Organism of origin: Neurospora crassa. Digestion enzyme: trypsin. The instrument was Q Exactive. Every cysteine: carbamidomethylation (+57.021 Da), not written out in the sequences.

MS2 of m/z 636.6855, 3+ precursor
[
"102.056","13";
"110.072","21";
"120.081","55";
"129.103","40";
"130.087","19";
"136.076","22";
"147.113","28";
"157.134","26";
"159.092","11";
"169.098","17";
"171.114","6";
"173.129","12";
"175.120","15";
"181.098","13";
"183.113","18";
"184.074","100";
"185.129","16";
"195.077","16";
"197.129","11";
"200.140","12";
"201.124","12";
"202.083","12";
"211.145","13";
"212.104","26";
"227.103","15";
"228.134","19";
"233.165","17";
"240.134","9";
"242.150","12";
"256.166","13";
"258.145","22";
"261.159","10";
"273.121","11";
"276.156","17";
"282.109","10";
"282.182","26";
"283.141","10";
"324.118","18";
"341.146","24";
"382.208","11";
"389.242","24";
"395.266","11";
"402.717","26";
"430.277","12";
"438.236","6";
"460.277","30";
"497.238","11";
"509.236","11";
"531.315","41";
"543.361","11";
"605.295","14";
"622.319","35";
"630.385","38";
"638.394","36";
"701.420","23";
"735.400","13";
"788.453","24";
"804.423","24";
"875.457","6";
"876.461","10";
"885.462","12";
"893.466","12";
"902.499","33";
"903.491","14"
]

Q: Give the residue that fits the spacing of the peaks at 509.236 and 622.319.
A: Observed difference: 113.083. Matching residue: leucine or isoleucine (L/I). Residue mass: 113.084.

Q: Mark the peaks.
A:
m/z 147.11: y1 +K
m/z 276.16: y2 +E
m/z 389.24: y3 +L
m/z 460.28: y4 +A
m/z 531.32: y5 +A
m/z 630.39: y6 +V
m/z 701.42: y7 +A
m/z 788.45: y8 +S
m/z 902.50: y9 +N
m/z 212.10: b2 +NP
m/z 341.15: b3 +E
m/z 509.24: b5 +PA
m/z 622.32: b6 +L
m/z 735.40: b7 +L
m/z 893.47: b9 +SA
m/z 129.10: y1-H2O
m/z 130.09: y1-NH3
m/z 258.15: y2-H2O
m/z 885.46: y9-NH3
m/z 195.08: b2-NH3
m/z 324.12: b3-NH3
m/z 605.30: b6-NH3
m/z 804.42: b8-H2O
m/z 875.46: b9-H2O
m/z 157.13: int. AL-CO
m/z 169.10: int. PA
m/z 171.11: int. AV
m/z 173.13: int. LS-CO
m/z 183.11: int. LS-H2O
m/z 184.07: int. NS-H2O
m/z 185.13: int. AL
m/z 200.14: int. LN-CO
m/z 201.12: int. LS
m/z 202.08: int. NS
m/z 227.10: int. PE
m/z 228.13: int. LN
m/z 242.15: int. AVA
m/z 256.17: int. AAL
m/z 273.12: int. NSA
m/z 282.18: int. PAL
m/z 395.27: int. PALL
m/z 102.06: imm(E)

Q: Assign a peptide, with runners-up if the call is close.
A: NPEPALLSALNSAVAALEK
Chance of being right: 99%
Next best: nothing close

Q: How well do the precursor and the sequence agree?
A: The theoretical m/z is 636.6861, which gives an error of -0.9 ppm.

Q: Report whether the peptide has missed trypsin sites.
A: The peptide contains none.

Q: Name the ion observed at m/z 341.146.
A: m/z 341.146 is identified as b3, representing the first 3 residues (NPE), charge 1+.

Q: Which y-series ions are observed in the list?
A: y1, y2, y3, y4, y5, y6, y7, y8 and y9.